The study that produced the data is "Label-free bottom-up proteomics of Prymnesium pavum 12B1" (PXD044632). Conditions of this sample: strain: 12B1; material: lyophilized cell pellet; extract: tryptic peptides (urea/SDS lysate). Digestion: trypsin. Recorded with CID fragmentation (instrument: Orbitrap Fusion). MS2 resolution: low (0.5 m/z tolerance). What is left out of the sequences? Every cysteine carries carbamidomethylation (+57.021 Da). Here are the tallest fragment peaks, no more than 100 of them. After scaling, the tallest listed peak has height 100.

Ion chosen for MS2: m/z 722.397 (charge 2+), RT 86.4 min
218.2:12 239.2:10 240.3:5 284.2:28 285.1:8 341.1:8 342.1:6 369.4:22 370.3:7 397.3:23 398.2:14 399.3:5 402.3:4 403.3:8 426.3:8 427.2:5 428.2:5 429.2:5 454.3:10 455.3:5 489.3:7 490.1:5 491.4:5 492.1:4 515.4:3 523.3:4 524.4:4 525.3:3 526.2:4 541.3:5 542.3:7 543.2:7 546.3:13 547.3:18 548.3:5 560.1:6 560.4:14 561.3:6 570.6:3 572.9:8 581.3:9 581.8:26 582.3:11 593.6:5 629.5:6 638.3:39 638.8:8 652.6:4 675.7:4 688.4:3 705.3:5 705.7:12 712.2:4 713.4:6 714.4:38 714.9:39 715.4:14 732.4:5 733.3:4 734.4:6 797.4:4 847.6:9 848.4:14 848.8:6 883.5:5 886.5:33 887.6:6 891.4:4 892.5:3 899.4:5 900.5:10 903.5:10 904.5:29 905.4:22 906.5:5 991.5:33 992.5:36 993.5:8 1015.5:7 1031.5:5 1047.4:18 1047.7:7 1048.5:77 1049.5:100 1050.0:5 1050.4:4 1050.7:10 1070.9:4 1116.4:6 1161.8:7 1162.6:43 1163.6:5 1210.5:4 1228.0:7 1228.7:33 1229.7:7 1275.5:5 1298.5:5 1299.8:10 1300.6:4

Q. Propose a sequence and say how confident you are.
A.
  VAIIGSGNWGSAIAK	99%

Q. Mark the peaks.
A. 218.2 -> y2 | 402.3 -> y4 | 489.3 -> y5 | 546.3 -> y6 | 732.4 -> y7 | 903.5 -> y9 | 1047.4 -> y11 | 284.2 -> b3 | 397.3 -> b4 | 454.3 -> b5 | 541.3 -> b6 | 523.3 -> b6-H2O | 369.4 -> a4 | 426.3 -> a5

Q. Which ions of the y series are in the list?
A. y2, y4, y5, y6, y7, y9 and y11.